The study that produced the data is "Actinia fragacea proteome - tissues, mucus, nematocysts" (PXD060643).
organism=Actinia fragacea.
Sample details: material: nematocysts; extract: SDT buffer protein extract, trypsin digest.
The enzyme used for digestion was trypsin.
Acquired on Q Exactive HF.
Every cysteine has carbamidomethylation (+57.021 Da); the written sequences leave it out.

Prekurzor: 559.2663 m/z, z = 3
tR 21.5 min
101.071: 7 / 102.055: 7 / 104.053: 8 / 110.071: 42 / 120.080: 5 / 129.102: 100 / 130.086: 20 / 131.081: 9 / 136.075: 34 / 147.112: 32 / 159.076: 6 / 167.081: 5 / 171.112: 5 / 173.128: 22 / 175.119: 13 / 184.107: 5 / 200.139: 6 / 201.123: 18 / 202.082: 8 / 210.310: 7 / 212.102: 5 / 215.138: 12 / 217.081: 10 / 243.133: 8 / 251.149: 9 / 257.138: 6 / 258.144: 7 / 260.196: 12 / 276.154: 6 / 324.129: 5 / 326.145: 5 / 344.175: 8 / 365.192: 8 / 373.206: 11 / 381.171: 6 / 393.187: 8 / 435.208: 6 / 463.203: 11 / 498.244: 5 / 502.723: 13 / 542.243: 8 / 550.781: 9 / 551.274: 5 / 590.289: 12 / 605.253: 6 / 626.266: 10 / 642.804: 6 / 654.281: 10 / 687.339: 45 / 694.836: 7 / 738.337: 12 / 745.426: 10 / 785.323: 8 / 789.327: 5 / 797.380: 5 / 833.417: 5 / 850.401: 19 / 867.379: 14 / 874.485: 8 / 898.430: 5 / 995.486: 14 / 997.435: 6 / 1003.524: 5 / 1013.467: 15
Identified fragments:
687.339 → y6
110.071 → H immonium
136.075 → Y immonium
173.128 → a2
850.401 → y7
201.123 → b2
1013.467 → y8
175.119 → y1
738.337 → y12^2
590.289 → y5
463.203 → int. PNNH
626.266 → int. PNNHY
344.175 → y6^2
101.071 → Q immonium
102.055 → E immonium
326.145 → int. PNN
789.327 → int. PNNHYY
Candidates, best first:
- LSPNNHYYPGTQER (0.90)
Mods: none | Formula: C73H106N22O24 | Bond coverage: 6 of 13 | From protein: RNA-binding protein Nova-1-like isoform X1 (LOC116301726, A0A6P8IIV0) | Precursor neutral mass: 1674.777 Da | Order not fixed by the main ion series: L1-S2, P3-H6, G10-E13